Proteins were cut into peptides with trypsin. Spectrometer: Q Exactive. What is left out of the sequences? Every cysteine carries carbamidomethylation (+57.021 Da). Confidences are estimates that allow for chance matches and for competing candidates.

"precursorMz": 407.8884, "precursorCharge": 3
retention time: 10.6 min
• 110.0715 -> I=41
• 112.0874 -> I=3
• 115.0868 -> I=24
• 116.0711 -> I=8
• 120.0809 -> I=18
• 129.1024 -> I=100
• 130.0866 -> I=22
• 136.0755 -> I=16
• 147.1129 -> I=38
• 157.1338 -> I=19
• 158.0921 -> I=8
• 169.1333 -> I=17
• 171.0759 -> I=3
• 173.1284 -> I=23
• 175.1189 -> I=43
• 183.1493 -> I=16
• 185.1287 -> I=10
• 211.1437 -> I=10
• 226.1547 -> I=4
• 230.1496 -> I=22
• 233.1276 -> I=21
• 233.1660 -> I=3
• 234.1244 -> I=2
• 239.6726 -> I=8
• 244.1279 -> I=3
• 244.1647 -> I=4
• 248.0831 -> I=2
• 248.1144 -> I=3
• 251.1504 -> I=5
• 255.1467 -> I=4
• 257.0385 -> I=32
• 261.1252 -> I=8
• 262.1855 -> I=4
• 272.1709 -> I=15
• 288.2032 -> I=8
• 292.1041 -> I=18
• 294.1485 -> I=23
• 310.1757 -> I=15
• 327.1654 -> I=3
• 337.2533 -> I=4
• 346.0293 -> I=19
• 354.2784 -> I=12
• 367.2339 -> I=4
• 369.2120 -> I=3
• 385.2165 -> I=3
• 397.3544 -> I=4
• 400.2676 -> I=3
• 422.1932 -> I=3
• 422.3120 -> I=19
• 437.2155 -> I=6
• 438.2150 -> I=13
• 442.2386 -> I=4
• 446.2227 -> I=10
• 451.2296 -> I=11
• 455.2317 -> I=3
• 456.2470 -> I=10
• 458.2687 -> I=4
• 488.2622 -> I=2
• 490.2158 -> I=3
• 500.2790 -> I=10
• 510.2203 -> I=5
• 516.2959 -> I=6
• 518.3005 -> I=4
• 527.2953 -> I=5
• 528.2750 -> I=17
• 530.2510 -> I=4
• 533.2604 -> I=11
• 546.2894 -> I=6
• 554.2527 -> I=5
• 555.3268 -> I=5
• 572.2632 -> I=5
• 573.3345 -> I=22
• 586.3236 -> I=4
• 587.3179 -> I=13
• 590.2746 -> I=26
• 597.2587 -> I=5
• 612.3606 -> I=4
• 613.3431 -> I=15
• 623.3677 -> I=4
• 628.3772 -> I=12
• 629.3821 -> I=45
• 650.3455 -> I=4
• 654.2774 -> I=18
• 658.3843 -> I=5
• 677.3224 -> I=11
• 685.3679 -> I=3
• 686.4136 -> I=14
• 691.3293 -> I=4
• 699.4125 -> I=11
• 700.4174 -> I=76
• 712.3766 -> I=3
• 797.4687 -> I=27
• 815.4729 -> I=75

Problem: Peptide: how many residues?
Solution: It has 11 residues.

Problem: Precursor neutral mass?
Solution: Result 1220.643 Da; calc: (m/z − 1.00728) × 3.

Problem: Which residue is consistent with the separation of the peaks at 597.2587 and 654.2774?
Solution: The match is glycine (G): gap 57.0187, residue mass 57.0215.

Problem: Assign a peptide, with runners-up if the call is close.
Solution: KKPLTGSTDM(ox)K
Confidence in the match: near certain, 99%
Other contenders: none

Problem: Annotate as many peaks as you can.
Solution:
b2^2: 129.10
y1-NH3: 130.09
y1: 147.11
y2-CH4SO: 230.15
y2: 294.15
y4-CH4SO: 446.22
b9-NH3^2: 456.25
y4: 510.22
y5-CH4SO: 533.26
y6-CH4SO: 590.27
y5: 597.26
y6: 654.28
y7-CH4SO: 691.33